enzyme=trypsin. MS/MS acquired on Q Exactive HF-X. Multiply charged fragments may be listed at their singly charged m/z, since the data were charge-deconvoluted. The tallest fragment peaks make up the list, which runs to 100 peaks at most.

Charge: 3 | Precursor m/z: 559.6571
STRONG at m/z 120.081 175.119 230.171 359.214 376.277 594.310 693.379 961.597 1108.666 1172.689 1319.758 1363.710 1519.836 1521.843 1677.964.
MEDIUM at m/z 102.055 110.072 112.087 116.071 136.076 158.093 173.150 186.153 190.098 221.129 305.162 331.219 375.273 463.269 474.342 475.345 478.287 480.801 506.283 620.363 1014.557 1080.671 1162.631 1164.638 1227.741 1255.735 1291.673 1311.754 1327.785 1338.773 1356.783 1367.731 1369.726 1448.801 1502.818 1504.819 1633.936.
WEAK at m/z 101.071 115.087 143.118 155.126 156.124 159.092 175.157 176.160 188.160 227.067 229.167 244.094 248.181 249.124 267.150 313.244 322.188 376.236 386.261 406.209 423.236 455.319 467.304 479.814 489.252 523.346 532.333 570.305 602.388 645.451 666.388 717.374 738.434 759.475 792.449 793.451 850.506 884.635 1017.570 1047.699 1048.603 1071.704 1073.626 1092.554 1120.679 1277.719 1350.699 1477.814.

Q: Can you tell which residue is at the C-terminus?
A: Arginine (R).

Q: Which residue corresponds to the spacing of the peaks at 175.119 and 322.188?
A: The observed gap, 147.069, agrees with the residue mass of phenylalanine (F), 147.068.

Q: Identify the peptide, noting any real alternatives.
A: [TMT6plex]-EFPK[TMT6plex]FFTFR
Estimated confidence: 99%

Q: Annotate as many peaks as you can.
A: 102.06 E immonium, 112.09 R-NH3 immonium, 120.08 F immonium, 158.09 y1-NH3, 175.12 y1, 230.17 whole tag, 305.16 y2-NH3, 322.19 y2, 331.22 a1, 359.21 b1, 406.21 y3-NH3, 423.24 y3, 478.29 a2, 480.80 b4²⁺, 506.28 b2, 570.31 y4, 602.39 int FPK[TMT6plex], 717.37 y5, 850.51 int PK[TMT6plex]FFT

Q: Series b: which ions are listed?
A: b1, b2 and b4.

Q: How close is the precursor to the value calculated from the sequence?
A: Calculation gives m/z 559.6570, hence an error of +0.2 ppm.

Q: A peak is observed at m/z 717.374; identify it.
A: m/z 717.374, ion y5, the last 5 residues (FFTFR), charge 1+.